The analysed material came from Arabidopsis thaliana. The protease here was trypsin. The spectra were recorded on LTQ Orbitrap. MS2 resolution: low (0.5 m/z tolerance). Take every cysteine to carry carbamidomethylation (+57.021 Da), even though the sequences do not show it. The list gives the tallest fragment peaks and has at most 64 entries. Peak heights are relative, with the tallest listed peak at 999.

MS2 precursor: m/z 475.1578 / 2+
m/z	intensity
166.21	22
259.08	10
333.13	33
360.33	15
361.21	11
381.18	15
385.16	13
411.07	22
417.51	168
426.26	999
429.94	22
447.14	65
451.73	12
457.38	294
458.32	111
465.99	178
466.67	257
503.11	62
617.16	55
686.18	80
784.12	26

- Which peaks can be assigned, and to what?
  prec-H3PO4²⁺ at 426.26, prec-H2O²⁺ at 465.99, b6-H3PO4 at 686.18, y3 at 447.14, b4 at 503.11, b5 at 617.16, y2 at 333.13, b6 at 784.12, y3-NH3 at 429.94, y1 at 166.21

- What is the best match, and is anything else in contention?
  {"SDNWNS(+79.97)F": 0.98}